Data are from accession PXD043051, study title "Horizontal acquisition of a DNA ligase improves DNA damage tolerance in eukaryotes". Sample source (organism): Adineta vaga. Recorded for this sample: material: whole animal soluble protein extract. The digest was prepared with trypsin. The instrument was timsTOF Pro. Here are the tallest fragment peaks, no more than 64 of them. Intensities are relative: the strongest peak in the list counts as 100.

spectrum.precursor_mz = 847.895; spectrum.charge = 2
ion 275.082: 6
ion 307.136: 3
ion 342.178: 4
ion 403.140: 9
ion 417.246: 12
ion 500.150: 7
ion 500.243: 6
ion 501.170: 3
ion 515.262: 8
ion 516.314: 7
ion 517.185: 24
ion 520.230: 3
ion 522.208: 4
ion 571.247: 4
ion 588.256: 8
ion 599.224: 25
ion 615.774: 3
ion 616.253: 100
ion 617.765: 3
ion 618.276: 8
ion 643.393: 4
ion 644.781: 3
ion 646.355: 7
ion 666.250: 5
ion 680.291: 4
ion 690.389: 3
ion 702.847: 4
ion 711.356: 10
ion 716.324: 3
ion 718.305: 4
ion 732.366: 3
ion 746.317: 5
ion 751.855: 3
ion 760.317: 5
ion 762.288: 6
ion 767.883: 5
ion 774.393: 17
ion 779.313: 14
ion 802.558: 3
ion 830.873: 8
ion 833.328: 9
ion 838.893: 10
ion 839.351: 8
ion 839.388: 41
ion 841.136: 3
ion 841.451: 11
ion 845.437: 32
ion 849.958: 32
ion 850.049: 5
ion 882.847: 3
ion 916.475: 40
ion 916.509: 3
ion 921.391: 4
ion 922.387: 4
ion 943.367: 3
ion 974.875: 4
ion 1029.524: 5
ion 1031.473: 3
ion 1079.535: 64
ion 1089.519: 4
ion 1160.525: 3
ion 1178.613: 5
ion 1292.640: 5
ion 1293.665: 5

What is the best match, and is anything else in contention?
- C(cam)NQNVYAAEEVAAAGK: almost certain

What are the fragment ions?
275.082,b2
342.178,int(QNV)
403.140,b3
417.246,y5
500.150,b4-NH3
516.314,y6
517.185,b4
588.256,a5
599.224,b5-NH3
616.253,b5
762.288,b6-NH3
767.883,y15^2+
774.393,y8
779.313,b6
833.328,b7-NH3
838.893,precursor-H2O^2+
839.388,precursor-NH3^2+
845.437,y9
916.475,y10
921.391,b8
922.387,b8 M+1
1079.535,y11
1178.613,y12
1292.640,y13

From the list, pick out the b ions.
b2, b3, b4, b5, b6 and b8.

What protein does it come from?
LIM zinc-binding domain-containing protein (EDS130_LOCUS13310, A0A814SZD4, Adineta ricciae), residues 14 to 29 (shared; other genes: 3).